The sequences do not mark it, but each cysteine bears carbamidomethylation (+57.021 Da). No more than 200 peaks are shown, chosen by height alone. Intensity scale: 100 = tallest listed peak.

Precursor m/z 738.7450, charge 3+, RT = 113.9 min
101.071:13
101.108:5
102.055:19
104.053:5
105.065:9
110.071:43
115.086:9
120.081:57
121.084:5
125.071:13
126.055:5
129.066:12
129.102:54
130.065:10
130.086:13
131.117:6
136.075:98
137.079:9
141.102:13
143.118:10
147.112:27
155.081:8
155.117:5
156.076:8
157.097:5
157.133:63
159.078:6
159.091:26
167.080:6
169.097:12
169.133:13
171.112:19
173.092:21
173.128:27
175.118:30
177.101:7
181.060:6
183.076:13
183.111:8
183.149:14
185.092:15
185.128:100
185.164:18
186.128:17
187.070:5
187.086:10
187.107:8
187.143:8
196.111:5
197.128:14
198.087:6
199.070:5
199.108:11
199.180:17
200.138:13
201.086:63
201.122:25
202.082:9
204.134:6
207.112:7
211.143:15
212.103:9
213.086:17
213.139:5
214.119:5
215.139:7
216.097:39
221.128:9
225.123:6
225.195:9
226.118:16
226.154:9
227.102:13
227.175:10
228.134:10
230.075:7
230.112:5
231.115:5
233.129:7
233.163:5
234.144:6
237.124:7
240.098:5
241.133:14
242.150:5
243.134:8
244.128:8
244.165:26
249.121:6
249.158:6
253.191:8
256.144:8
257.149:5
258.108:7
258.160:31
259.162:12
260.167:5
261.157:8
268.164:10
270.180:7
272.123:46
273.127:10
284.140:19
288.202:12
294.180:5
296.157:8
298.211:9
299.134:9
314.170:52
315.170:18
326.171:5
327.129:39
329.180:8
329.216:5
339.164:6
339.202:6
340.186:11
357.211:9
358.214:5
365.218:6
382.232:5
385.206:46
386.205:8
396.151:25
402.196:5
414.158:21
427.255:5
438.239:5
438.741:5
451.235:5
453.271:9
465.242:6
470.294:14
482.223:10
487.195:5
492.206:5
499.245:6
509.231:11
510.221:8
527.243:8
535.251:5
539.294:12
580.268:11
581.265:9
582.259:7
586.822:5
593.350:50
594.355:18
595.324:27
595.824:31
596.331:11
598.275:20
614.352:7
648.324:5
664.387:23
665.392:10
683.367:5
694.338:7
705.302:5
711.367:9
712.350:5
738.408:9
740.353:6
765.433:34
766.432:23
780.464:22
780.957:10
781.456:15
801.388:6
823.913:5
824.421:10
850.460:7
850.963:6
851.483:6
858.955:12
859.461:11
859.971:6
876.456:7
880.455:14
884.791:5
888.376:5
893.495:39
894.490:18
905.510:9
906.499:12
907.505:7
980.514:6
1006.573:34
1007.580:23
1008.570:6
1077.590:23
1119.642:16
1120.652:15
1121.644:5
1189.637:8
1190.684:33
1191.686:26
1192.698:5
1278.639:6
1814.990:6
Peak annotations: immonium Q (101.07), immonium E (102.06), immonium H (110.07), a2 (157.13), y1 (175.12), b2 (185.13), int. AEA (272.12), int. AEA M+1 (273.13), y2 (288.20), b3-H2O (296.16), int. IAI (298.21), b3 (314.17), b3 M+1 (315.17), int. LPD (326.17), int. PDN (327.13), a4 (357.21), a4 M+1 (358.21), b4 (385.21), int. PDNS (414.16), y8-H2O++ (438.24), y8-NH3++ (438.74), int. PDNSI (527.24), y5 (593.35), y5 M+1 (594.36), y6 (664.39), y6 M+1 (665.39), y7 (765.43), y7 M+1 (766.43), y16-NH3++ (850.46), y16-NH3++ M+1 (850.96), y8-NH3 (876.46), y8 (893.50), y17-H2O++ (906.50), y9 (1006.57), y9 M+1 (1007.58), y11 (1190.68), y11 M+1 (1191.69), y11 M+2 (1192.70)
First choice: LAEALPDNSIAILQTAPAHIR
Estimated confidence: near certain, 99%
PTMs: none | Theoretical neutral mass: 2213.2168 Da | Explained intensity: 33% | Bond coverage: 11 of 20 | Measured neutral mass: 2213.213 Da | Order not fixed by the main ion series: L1-A2, L5-I10, A11-I12, P17-H19

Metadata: Digestion of the proteins employed trypsin. The instrument was Q Exactive, and the fragmentation method was HCD.